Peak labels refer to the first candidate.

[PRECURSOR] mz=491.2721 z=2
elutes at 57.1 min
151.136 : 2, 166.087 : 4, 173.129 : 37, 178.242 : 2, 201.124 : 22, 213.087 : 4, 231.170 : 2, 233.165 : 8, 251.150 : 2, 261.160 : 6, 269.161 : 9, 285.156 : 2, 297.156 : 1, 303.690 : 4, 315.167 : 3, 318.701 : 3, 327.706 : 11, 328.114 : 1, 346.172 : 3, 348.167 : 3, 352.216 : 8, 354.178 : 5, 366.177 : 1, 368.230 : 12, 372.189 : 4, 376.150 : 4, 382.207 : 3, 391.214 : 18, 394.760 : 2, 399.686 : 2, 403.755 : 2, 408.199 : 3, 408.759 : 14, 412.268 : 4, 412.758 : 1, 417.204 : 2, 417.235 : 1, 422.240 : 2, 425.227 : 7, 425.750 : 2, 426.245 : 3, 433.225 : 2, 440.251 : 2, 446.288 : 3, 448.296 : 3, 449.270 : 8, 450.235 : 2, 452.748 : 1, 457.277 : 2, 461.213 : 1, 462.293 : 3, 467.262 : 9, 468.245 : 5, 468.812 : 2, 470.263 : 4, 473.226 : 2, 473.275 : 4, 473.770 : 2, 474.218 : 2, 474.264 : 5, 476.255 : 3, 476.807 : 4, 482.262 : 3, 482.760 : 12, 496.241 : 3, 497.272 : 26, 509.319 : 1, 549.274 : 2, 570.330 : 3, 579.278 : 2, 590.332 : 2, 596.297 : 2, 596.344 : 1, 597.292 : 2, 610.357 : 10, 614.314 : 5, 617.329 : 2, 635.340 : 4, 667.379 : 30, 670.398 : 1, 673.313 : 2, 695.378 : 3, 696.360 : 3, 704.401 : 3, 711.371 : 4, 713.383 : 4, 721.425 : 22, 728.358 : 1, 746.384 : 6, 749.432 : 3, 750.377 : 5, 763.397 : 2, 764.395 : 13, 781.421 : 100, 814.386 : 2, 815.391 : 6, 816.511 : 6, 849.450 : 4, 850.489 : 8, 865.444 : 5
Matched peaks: 269.161 (y2 +HL), 368.230 (y3 +V), 497.272 (y4 +E), 610.357 (y5 +L), 667.379 (y6 +G), 781.421 (y7 +N), 391.214 (y7++), 201.124 (b2 +SL), 315.167 (b3 +N), 372.189 (b4 +G), 614.314 (b6 +LE), 713.383 (b7 +V), 251.150 (y2-H2O), 764.395 (y7-NH3), 382.207 (y7-H2O++), 297.156 (b3-H2O), 354.178 (b4-H2O), 467.262 (b5-H2O), 468.245 (b5-NH3), 597.292 (b6-NH3), 695.378 (b7-H2O), 696.360 (b7-NH3), 173.129 (a2), 482.262 (prec-H2O++), 482.760 (prec-NH3++), 285.156 (int LNG), 348.167 (int EVH-H2O), 366.177 (int EVH)
Putative peptide: SLNGLEVHL (99%)
Calculated monoisotopic mass: 980.5291 Da
Error: +0.6 ppm
Bond coverage: 6 of 8
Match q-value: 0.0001
Protein's organism: Homo sapiens
Measured neutral mass: 980.530 Da
Residues the ladder does not order: S1-L2, H8-L9

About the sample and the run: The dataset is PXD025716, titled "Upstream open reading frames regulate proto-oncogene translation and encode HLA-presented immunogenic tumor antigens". The material is from Homo sapiens. Immunopeptidome study searching for HLA class I ligands derived from upstream open reading frames (uORFs) in malignant and benign tissues to find tumor-associated antigens. This deposit holds only benign CD34-enriched hematopoietic progenitor cells from five donors, each measured in 3 to 5 technical replicate injections. Experimental condition: material: CD34-enriched hematopoietic progenitor cells from mobilized blood; clinical group: benign (no hematological malignancy); extract: HLA class I peptides (W6/32 immunoaffinity); method: nano-LC-MS/MS, Orbitrap Fusion Lumos, CID, positive. These are peptides measured without any protease digest. The spectra were recorded with CID fragmentation.